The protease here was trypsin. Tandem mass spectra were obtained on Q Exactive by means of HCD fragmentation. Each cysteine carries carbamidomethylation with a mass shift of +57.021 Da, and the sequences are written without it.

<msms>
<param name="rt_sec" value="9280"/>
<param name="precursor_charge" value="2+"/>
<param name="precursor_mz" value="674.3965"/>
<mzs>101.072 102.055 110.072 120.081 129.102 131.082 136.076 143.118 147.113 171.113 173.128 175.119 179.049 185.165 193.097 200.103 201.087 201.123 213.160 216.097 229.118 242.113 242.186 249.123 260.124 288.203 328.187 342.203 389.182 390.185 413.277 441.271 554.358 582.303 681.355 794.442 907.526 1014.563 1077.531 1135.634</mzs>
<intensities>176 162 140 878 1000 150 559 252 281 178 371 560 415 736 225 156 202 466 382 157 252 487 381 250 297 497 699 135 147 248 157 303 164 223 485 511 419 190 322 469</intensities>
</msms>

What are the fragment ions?
147.113: y1 | 681.355: y6 | 794.442: y7 | 907.526: y8 | 1135.634: y10 | 213.160: b2 | 328.187: b3 | 441.271: b4 | 554.358: b5 | 129.102: y1-H2O | 185.165: a2 | 413.277: a4 | 342.203: internal DIL | 120.081: imm(F)

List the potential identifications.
{"IVDILLGSDFKK": "almost certain"}

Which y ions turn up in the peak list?
y1, y6, y7, y8 and y10.

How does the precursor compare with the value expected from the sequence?
From the calculated m/z, 674.3978, an error of -1.9 ppm follows.